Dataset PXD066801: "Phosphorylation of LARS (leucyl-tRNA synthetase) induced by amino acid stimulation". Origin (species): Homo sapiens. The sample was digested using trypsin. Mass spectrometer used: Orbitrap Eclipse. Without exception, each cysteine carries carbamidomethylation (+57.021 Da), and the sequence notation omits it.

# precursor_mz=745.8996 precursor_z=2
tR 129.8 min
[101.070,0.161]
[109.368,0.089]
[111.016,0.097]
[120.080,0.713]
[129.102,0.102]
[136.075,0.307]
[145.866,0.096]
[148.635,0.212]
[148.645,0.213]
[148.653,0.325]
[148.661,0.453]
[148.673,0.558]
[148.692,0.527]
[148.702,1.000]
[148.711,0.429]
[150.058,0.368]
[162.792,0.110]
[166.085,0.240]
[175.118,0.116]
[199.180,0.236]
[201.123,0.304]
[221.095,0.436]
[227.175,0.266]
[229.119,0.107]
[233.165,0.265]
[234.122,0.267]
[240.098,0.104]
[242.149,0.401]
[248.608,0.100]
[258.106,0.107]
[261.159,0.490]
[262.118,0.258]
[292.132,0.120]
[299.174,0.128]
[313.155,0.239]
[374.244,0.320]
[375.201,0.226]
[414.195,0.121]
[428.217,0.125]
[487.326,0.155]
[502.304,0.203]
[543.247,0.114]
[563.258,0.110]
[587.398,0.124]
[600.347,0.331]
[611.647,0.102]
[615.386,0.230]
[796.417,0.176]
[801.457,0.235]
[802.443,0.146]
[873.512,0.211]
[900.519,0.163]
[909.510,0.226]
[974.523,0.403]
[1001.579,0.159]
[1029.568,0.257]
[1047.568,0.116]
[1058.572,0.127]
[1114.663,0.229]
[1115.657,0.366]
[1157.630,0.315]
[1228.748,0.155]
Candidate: FLILQGEVEQIAM
Certainty: 99%
Molecular formula: C68H111N15O20S
Theoretical neutral mass: 1489.7851 Da
Precursor mass error: -0.3 ppm
Share of listed intensity explained: 29%
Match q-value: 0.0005
Precursor neutral mass: 1489.785 Da
Order not fixed by the main ion series: F1-L2, G6-E7
Fragment assignments:
m/z 101.07: Q immonium
m/z 120.08: F immonium
m/z 150.06: y1
m/z 221.10: y2
m/z 233.17: a2
m/z 261.16: b2
m/z 299.17: int LQG
m/z 374.24: b3
m/z 414.20: int QGEV
m/z 428.22: int LQGE
m/z 487.33: b4
m/z 615.39: b5
m/z 801.46: b7
m/z 900.52: b8
m/z 1029.57: b9
m/z 1157.63: b10